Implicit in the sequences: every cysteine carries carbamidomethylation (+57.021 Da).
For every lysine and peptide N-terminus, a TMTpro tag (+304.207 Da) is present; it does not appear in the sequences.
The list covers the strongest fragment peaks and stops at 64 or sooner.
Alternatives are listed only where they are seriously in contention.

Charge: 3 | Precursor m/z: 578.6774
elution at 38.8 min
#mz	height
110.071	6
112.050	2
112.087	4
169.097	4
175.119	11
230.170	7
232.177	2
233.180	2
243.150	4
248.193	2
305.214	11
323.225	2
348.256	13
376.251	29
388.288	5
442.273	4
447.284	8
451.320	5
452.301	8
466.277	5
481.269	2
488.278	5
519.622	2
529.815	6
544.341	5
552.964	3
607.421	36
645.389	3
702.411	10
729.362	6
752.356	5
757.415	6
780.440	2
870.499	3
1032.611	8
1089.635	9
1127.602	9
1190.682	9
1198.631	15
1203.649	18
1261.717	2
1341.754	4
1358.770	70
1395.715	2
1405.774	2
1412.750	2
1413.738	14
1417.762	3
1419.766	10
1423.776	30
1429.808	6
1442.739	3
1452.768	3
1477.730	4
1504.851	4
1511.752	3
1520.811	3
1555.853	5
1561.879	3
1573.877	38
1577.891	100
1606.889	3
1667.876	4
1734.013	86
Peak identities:
175.119	y1
607.421	y2
1032.611	y7
1089.635	y8
1190.682	y9
1261.717	y10
1358.770	y11
376.251	b1
544.341	b3
645.389	b4
702.411	b5
870.499	b7
1127.602	b10
1341.754	y11-NH3
348.256	a1
1734.013	precursor
112.087	imm(R-NH3)
305.214	intact tag
ID: APATGPAAADKR
Confidence: confident
Monoisotopic mass: 1733.0081 Da; Explained intensity: 46%; Cleavages seen: 8 of 11; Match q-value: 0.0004; Protein match: Potassium/sodium hyperpolarization-activated cyclic nucleotide-gated channel 1 (Hcn1, Q9JKB0); Protein positions: 25-36; Species: Rattus norvegicus; Measured neutral mass: 1733.010 Da; Residues the ladder does not order: P6-A7, A8-D10

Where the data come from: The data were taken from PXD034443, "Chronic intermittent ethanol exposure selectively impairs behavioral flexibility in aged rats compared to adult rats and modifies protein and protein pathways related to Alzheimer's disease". The origin of the sample is Rattus norvegicus. Digestion enzyme: trypsin. Instrument for these spectra: Q Exactive HF.